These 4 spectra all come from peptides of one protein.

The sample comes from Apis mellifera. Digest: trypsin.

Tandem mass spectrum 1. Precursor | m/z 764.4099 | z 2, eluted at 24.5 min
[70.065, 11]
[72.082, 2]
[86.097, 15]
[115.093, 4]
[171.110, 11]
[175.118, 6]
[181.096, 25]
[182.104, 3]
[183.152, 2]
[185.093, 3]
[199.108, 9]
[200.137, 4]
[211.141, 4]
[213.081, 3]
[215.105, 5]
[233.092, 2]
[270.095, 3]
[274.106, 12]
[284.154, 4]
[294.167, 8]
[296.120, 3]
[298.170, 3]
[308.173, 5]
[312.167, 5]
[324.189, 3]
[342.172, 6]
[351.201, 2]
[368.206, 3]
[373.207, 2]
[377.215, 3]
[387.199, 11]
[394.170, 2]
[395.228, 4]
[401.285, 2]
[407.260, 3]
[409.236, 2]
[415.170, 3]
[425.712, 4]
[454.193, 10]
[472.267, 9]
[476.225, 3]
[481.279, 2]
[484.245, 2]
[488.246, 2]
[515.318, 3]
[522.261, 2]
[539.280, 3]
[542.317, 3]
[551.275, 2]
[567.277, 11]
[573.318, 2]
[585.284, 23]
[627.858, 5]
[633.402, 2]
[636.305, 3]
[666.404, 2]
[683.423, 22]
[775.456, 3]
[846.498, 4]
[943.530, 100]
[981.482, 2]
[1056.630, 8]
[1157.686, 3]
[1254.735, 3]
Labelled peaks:
  943.53 y8
  181.10 int(PT-H2O)
  585.28 b6
  683.42 y6
  86.10 imm(L/I)
  274.11 b3
  70.07 imm(P)
  171.11 int(PT-CO)
  567.28 b6-H2O
  454.19 b5-H2O
  472.27 y8++
  199.11 int(PT)
  1056.63 y9
  175.12 y1
  627.86 y11++
  211.14 int(LP)
  846.50 y7
  515.32 y4
  1157.69 y10
  1254.74 y11
  183.15 int(LP-CO)
  666.40 y6-NH3
  409.24 int(PTLP)
  401.29 y3
Interpretation: TGDPTLPYPANLLR
Chance of being right: 99%

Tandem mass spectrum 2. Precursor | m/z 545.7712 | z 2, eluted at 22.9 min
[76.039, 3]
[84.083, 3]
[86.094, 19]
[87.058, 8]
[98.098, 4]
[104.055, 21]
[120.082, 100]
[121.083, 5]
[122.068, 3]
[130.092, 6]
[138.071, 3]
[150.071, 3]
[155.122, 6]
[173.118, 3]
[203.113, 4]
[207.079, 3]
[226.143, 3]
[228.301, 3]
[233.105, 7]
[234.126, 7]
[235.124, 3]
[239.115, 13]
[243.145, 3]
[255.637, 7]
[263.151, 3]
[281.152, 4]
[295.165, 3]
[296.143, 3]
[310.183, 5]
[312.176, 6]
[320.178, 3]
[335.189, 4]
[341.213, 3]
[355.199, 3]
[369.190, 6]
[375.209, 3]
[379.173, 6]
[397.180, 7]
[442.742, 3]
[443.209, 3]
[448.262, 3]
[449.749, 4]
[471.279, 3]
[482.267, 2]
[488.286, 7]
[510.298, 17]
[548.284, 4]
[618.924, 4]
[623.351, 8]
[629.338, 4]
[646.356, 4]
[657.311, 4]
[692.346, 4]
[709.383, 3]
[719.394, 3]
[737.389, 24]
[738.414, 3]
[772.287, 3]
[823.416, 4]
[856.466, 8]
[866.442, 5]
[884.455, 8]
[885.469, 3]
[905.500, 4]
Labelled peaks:
  120.08 imm(F)
  737.39 b7
  104.06 imm(M)
  86.09 imm(L/I)
  239.12 b2
  87.06 imm(N)
  884.46 b8
  623.35 b6
  856.47 a8
  255.64 b5++
  397.18 b4
  488.29 int(LLNF)
  379.17 b4-H2O
  369.19 b7++
  312.18 b6++
  866.44 b8-H2O
  121.08 imm(F) M+1
  207.08 y2
  296.14 b3
  341.21 int(LLN)
  76.04 y1
  442.74 b8++
  719.39 b7-H2O
  885.47 b8 M+1
Interpretation: THGTLLNFMG
Chance of being right: 99%

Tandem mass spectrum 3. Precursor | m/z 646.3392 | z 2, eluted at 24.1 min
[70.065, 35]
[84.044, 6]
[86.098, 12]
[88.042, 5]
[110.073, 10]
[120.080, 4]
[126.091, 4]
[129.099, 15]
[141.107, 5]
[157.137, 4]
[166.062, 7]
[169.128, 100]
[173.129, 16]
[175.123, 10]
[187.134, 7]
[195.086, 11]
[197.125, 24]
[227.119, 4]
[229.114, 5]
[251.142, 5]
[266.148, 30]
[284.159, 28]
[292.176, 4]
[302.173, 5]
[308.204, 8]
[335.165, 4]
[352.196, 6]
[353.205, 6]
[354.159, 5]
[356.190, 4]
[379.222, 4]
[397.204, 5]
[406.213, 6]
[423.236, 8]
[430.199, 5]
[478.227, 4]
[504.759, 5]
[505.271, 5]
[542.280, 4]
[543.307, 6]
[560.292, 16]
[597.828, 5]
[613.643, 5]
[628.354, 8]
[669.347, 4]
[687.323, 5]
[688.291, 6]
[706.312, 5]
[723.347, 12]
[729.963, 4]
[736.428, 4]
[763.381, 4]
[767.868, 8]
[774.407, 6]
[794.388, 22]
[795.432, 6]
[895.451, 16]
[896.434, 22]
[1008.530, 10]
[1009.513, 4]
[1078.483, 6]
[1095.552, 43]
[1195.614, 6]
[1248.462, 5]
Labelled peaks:
  169.13 a2
  1095.55 y9
  70.07 imm(P)
  266.15 b3-H2O
  284.16 b3
  197.13 b2
  794.39 y6
  895.45 y7
  560.29 y4
  86.10 imm(L/I)
  723.35 y5
  110.07 imm(H)
  175.12 y1
  1008.53 y8
  423.24 y3
  406.21 y3-NH3
  302.17 int(SIT)
  706.31 y5-NH3
  504.76 y8++
  597.83 y10++
  379.22 b4-H2O
  542.28 y4-H2O
  120.08 imm(F)
Interpretation: PVSITAYHTFR
Chance of being right: 99%

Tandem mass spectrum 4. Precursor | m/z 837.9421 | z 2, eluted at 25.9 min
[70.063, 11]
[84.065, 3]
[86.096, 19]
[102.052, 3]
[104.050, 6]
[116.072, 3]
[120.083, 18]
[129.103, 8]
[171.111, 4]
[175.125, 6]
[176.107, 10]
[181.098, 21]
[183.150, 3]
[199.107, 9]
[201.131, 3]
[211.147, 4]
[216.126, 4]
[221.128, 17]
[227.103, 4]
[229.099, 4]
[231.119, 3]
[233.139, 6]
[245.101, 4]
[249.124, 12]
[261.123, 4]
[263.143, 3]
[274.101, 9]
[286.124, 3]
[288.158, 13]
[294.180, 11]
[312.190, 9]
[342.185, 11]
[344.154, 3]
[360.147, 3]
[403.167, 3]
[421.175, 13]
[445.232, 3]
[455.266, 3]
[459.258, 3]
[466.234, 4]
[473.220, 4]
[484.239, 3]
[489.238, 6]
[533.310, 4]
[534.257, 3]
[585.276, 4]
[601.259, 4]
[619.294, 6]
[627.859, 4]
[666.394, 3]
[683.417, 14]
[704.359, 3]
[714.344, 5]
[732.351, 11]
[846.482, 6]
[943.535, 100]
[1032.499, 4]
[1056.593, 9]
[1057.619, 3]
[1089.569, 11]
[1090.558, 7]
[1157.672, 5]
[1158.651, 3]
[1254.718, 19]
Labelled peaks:
  943.54 y8
  181.10 int(PT-H2O)
  1254.72 y11
  86.10 imm(L/I)
  120.08 imm(F)
  221.13 a2
  683.42 y6
  421.18 b4
  249.12 b2
  732.35 b7
  294.18 int(PTL-H2O)
  70.06 imm(P)
  199.11 int(PT)
  1056.59 y9
  274.10 int(TGD)
  312.19 int(PTL)
  175.13 y1
  846.48 y7
  714.34 b7-H2O
  1157.67 y10
  261.12 int(PY)
  601.26 b6-H2O
  211.15 int(LP)
  627.86 y11++
  171.11 int(PT-CO)
  231.12 b2-H2O
  403.17 b4-H2O
  183.15 int(LP-CO)
  704.36 a7
  666.39 y6-NH3
Interpretation: FTGDPTLPYPANLLR
Chance of being right: 99%

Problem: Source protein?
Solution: Amine oxidase (LOC725007, A0A7M7IS24).

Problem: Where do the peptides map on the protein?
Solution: PVSITAYHTFR (109-119), THGTLLNFMG (136-145), FTGDPTLPYPANLLR (378-392), TGDPTLPYPANLLR (379-392).

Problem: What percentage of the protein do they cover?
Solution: 36 of 482 residues covered (7%).